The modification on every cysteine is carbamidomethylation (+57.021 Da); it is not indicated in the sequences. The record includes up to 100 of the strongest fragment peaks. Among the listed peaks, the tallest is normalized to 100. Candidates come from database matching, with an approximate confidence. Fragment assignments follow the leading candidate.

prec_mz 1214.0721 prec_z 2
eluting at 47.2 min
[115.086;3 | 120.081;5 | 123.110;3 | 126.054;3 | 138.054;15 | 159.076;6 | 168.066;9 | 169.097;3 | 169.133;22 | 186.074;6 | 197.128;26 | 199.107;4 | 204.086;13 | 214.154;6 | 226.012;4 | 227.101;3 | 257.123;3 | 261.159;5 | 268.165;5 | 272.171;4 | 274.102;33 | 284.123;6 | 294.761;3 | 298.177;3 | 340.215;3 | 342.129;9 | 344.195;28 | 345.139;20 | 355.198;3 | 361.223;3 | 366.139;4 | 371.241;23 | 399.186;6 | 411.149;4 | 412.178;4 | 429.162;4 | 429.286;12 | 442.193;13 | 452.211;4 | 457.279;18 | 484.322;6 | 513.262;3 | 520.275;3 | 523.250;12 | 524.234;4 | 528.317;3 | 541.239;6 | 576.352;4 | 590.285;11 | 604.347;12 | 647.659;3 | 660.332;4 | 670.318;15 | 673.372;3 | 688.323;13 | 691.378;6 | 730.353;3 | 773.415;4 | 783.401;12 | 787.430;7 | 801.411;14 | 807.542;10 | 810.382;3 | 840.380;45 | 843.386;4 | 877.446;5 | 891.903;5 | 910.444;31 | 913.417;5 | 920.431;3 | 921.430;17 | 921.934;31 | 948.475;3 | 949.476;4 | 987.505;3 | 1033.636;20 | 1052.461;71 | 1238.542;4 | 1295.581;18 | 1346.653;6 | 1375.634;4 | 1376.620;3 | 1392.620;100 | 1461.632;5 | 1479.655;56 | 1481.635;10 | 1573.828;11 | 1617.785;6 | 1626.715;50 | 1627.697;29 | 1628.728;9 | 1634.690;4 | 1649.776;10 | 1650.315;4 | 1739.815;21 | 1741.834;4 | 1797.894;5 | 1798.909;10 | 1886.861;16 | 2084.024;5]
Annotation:
  590.285 y5+
  840.380 y7+ +SY
  1052.461 y9+ +PD
  1238.542 y10+ +W
  1392.620 y12+ +PG
  1479.655 y13+ +S
  1626.715 y14+ +F
  1739.815 y15+ +L
  1886.861 y16+ +F
  159.076 b2+ +TG
  274.102 b3+ +D
  345.139 b4+ +A
  442.193 b5+ +P
  688.323 b7+ +VF
  801.411 b8+ +L
  948.475 b9+ +F
  1461.632 y13-H2O+
  523.250 b6-H2O+
  670.318 b7-H2O+
  783.401 b8-H2O+
  660.332 a7+
  773.415 a8+
  169.097 AP internal
  169.133 PV-CO internal
  197.128 PV internal
  261.159 FL internal
  268.165 APV internal
  284.123 DAP internal
  344.195 PVF internal
  457.279 PVFL internal
  604.347 PVFLF internal
  691.378 PVFLFS internal
  120.081 Imm-F
  949.476 b9+ isotope
Candidate peptides:
  TGDAPVFLFSPGWPDSYSNRVD [0.99]
Molecular formula: C111H155N27O35 | Theoretical neutral mass: 2426.1179 Da | Error: +4.8 ppm | Explained intensity: 58% | Protein: Cubilin (CUBN, O60494) | Organism: Homo sapiens | Observed mass: 2426.130 Da | Order taken from the database: T1-G2, P11-G12, P14-D15, S16-Y17, S18-D22

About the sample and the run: Sample source (organism): Homo sapiens. Sample details: material: urine; clinical group: healthy; extract: protein fraction (ultrafiltration retentate, digested); fraction: fraction 3-5; method: LC-MS/MS, Q Exactive. Spectra were acquired by HCD fragmentation.